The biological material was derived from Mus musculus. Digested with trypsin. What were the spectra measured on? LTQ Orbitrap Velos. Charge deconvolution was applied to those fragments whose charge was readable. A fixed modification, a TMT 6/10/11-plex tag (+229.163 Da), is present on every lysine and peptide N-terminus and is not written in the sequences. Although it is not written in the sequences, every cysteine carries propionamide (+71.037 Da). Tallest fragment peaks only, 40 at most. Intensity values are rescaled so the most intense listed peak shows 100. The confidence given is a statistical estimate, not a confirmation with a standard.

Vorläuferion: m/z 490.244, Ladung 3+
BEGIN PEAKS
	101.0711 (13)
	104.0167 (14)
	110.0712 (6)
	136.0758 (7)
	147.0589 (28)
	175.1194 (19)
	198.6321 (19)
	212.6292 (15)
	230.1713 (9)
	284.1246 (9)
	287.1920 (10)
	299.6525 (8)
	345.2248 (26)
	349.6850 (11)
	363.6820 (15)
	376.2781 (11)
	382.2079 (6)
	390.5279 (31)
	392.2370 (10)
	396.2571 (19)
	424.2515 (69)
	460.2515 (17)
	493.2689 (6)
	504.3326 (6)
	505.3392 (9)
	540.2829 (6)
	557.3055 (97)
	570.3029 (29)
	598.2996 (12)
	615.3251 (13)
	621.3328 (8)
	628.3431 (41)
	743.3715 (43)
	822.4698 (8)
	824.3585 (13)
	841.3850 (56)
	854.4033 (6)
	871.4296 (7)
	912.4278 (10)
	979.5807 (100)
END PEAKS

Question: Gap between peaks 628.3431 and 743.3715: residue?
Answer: The gap is 115.0284, which matches aspartate (D), residue mass 115.0269.

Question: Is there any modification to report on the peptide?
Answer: No modification to report.

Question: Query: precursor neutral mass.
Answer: The calculation (m/z − 1.00728) × 3 returns 1467.710 Da.

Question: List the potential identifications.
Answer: GHCQDAPDAVR
Reliability: near certain, 99%

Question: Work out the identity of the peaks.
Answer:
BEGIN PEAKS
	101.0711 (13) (immonium Q)
	104.0167 (14) (unassigned)
	110.0712 (6) (immonium H)
	136.0758 (7) (unassigned)
	147.0589 (28) (unassigned)
	175.1194 (19) (y1)
	198.6321 (19) (unassigned)
	212.6292 (15) (b2++)
	230.1713 (9) (tag ion)
	284.1246 (9) (internal DAP)
	287.1920 (10) (b1)
	299.6525 (8) (b3++)
	345.2248 (26) (y3)
	349.6850 (11) (unassigned)
	363.6820 (15) (b4++)
	376.2781 (11) (unassigned)
	382.2079 (6) (unassigned)
	390.5279 (31) (unassigned)
	392.2370 (10) (unassigned)
	396.2571 (19) (a2)
	424.2515 (69) (b2)
	460.2515 (17) (y4)
	493.2689 (6) (unassigned)
	504.3326 (6) (unassigned)
	505.3392 (9) (unassigned)
	540.2829 (6) (y5-NH3)
	557.3055 (97) (y5)
	570.3029 (29) (a3)
	598.2996 (12) (b3)
	615.3251 (13) (unassigned)
	621.3328 (8) (unassigned)
	628.3431 (41) (y6)
	743.3715 (43) (y7)
	822.4698 (8) (unassigned)
	824.3585 (13) (b5-NH3)
	841.3850 (56) (b5)
	854.4033 (6) (y8-NH3)
	871.4296 (7) (y8)
	912.4278 (10) (b6)
	979.5807 (100) (unassigned)
END PEAKS

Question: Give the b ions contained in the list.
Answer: b1, b2, b3, b4, b5 and b6.